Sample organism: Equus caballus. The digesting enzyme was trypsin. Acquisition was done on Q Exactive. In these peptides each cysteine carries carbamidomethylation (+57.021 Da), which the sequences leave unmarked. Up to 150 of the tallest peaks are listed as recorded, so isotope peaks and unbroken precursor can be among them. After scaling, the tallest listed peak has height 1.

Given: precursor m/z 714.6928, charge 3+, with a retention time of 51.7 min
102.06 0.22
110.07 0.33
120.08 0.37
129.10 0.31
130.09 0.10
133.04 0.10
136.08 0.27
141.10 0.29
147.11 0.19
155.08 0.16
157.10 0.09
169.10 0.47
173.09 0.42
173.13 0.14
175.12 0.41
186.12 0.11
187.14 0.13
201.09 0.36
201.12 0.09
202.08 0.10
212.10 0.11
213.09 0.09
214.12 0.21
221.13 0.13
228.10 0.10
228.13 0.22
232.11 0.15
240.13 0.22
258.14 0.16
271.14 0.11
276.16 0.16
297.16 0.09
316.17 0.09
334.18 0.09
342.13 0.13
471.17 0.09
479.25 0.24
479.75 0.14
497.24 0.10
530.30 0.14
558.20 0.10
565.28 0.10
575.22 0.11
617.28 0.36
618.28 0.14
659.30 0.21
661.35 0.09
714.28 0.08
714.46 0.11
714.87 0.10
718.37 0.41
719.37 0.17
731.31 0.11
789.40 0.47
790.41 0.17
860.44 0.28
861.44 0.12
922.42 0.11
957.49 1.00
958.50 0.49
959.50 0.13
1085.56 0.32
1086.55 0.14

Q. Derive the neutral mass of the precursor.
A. 2141.057 Da, which is the difference m/z − 1.00728 multiplied by 3.

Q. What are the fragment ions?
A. [(133.04, "immonium C(cam)"), (175.12, "y1"), (202.08, "b2"), (228.13, "int(VGA)"), (240.13, "int(APA)"), (271.14, "int(NVG)"), (297.16, "int(GAPA)"), (479.25, "y10++"), (479.75, "y10++ 13C"), (530.30, "y5"), (558.20, "b5-NH3"), (575.22, "b5"), (661.35, "y6"), (718.37, "y7"), (719.37, "y7 13C"), (731.31, "b7"), (789.40, "y8"), (790.41, "y8 13C"), (860.44, "y9"), (861.44, "y9 13C"), (957.49, "y10"), (958.50, "y10 13C"), (1085.56, "y12")]

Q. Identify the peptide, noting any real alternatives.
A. SNCNVGVINVGAPAAGMNAAVR
Confidence: 99%

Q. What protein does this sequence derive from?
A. ATP-dependent 6-phosphofructokinase (PFKP, A0A5F5PZA2), residues 470 to 491.

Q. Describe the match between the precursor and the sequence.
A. The m/z should be 714.6896 in theory, so the error is +4.5 ppm.

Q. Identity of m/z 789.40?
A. At m/z 789.40 the ion is y8, which denotes the last 8 residues (AGMNAAVR), charge 1+.